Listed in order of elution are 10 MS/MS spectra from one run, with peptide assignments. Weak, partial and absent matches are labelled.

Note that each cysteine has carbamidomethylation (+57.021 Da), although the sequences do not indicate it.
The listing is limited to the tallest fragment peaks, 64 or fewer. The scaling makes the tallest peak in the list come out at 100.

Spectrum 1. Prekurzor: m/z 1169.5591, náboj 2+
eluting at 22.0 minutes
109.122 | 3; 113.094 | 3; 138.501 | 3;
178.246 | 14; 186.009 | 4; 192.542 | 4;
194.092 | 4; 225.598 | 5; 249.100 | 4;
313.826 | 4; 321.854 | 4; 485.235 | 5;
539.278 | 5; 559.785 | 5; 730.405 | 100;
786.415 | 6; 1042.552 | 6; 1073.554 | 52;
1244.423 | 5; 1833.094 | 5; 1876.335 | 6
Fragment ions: none
Top hit: unassigned

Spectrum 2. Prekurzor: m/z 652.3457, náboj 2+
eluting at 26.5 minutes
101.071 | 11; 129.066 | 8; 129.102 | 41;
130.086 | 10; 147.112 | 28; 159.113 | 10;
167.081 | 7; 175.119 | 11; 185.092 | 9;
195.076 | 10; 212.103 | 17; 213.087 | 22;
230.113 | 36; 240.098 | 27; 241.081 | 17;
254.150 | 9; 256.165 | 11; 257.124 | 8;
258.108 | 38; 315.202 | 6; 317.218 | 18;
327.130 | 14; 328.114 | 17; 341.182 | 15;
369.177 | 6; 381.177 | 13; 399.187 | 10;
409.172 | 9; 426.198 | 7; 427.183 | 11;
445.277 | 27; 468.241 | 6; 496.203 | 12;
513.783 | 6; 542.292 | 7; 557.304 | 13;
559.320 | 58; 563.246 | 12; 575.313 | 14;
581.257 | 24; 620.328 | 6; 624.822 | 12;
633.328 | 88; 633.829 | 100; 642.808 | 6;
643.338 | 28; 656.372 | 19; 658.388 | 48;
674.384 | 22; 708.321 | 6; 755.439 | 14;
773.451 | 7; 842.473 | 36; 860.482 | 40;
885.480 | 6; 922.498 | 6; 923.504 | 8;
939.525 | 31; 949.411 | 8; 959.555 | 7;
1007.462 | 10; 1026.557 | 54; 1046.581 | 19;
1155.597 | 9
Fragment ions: 147.112 -> y1 +K | 860.482 -> y8 | 959.555 -> y9 +V | 1046.581 -> y10 +S | 258.108 -> b2 +EQ | 643.338 -> b6 | 129.102 -> y1-H2O | 130.086 -> y1-NH3 | 842.473 -> y8-H2O | 240.098 -> b2-H2O | 241.081 -> b2-NH3 | 327.130 -> b3-H2O | 328.114 -> b3-NH3 | 426.198 -> b4-H2O | 427.183 -> b4-NH3 | 230.113 -> a2 | 101.071 -> Imm-Q
Top hit: EQSVAKADSIQK
ID confidence: fairly high
Chemical formula: C54H94N16O21 | Explained intensity: 32%

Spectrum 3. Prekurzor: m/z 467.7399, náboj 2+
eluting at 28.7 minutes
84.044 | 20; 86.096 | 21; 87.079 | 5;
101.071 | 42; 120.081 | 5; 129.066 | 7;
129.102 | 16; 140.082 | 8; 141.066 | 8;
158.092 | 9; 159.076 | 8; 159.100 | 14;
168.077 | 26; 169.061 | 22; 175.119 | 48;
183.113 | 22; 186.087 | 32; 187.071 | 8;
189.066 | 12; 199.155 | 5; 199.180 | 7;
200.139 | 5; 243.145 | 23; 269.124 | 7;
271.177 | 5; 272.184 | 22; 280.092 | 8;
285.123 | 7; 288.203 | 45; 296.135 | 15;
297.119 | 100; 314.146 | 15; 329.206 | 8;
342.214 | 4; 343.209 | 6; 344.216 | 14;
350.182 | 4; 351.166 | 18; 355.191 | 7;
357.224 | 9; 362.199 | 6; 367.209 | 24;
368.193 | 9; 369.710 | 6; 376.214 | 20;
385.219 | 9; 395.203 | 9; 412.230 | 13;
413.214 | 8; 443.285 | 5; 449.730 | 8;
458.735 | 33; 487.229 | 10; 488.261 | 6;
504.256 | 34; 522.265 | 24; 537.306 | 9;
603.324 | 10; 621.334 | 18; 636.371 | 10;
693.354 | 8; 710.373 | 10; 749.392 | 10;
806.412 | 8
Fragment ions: none
Top hit: unassigned

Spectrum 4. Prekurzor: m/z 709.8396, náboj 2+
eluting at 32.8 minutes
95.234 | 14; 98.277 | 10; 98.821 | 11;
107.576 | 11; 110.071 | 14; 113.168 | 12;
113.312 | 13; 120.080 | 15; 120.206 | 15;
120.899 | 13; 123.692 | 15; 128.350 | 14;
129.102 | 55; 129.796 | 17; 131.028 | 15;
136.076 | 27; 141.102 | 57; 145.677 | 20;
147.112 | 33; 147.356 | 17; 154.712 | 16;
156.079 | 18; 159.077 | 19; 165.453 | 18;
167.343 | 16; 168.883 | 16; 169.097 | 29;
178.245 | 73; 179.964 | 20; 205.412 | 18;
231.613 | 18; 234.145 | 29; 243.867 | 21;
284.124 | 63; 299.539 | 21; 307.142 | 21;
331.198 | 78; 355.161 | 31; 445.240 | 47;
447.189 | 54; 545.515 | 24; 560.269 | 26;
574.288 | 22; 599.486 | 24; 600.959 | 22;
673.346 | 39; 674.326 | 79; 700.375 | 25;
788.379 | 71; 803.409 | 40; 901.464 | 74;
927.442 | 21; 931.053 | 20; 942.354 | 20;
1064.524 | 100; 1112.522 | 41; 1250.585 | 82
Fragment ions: none
Top hit: not identified

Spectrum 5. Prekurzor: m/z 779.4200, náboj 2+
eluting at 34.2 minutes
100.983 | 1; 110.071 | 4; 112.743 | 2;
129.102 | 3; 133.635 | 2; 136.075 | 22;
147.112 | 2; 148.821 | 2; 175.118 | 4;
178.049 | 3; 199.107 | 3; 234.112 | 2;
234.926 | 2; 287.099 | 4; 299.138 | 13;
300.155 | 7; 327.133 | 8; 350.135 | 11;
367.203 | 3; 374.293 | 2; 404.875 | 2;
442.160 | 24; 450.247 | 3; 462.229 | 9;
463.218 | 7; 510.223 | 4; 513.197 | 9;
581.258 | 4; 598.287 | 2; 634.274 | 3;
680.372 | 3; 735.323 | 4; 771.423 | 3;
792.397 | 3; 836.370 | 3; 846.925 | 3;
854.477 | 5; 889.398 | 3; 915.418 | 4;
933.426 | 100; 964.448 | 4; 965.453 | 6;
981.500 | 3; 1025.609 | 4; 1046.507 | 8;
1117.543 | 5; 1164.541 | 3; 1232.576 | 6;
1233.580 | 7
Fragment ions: none
Top hit: no reliable match
Seems to contain ions of: YYDALPTTGDETGR/2 at m/z 779.85, with 175.118 -> y1 | 327.133 -> b2 | 442.160 -> b3 | 462.229 -> y4 | 513.197 -> b4 | 634.274 -> y6 | 735.323 -> y7 | 836.370 -> y8 | 933.426 -> y9 | 1046.507 -> y10 | 1117.543 -> y11 | 1232.576 -> y12

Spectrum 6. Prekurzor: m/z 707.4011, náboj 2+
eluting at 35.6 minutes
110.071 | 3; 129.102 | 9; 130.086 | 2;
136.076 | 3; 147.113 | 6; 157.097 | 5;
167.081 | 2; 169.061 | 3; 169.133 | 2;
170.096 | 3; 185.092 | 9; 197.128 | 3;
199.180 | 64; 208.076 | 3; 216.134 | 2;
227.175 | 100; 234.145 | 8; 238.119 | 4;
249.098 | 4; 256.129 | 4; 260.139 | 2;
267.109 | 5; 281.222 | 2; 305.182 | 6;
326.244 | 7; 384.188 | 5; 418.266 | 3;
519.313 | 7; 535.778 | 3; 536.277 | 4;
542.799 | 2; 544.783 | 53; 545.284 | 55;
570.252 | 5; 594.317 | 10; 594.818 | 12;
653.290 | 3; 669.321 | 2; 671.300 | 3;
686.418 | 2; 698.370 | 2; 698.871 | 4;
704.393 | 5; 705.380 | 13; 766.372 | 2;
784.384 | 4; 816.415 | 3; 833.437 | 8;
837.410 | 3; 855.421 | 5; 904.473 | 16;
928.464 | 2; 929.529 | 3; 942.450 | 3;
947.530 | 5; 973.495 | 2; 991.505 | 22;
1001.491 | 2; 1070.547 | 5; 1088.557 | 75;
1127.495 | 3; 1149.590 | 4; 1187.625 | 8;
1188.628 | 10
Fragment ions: none
Top hit: no reliable match

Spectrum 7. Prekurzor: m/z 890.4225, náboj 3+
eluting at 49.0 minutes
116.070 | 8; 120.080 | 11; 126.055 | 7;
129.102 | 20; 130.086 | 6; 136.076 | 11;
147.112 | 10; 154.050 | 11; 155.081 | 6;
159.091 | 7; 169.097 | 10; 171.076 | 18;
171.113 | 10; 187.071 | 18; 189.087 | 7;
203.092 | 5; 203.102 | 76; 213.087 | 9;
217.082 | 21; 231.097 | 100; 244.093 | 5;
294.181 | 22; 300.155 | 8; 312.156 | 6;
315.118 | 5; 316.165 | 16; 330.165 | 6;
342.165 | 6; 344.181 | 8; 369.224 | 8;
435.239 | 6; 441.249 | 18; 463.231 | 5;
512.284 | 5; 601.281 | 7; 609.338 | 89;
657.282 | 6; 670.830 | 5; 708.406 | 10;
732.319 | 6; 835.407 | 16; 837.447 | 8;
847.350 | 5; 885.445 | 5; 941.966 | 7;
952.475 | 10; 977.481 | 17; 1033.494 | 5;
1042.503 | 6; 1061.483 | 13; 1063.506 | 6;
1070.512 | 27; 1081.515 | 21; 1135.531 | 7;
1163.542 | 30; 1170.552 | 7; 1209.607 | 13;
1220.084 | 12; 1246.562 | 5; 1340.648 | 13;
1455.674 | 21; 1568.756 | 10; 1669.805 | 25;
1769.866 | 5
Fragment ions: none
Top hit: not identified

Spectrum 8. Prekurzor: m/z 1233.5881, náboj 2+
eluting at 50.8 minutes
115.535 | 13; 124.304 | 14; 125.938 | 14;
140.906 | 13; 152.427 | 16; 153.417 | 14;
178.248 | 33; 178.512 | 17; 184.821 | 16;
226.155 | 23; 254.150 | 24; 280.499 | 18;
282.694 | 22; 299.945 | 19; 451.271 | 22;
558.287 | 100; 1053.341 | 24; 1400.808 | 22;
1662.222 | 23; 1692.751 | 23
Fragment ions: none
Top hit: unknown

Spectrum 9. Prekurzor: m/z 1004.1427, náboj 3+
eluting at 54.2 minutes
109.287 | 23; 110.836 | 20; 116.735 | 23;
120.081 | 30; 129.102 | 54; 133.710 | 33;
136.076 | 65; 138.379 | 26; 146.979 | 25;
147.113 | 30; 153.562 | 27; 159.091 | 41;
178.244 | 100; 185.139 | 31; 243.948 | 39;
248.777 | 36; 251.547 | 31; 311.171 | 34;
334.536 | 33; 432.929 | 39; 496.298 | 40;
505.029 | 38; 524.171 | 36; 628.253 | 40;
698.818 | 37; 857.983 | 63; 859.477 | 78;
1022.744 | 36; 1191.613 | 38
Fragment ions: none
Top hit: unknown

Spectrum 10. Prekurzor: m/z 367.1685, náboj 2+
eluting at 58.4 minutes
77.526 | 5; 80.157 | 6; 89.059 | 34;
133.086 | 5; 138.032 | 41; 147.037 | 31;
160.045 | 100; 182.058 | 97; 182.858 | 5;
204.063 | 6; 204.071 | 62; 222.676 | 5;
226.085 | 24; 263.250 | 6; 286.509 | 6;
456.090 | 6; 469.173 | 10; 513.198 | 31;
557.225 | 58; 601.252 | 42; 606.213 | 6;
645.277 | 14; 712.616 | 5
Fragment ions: none
Top hit: no reliable match

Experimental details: The sample is from Prevotella intermedia ATCC 25611 = DSM 20706. Conditions of this sample: strain: ATCC 25611. The proteins were cleaved with trypsin. These spectra were measured on Orbitrap Fusion Lumos.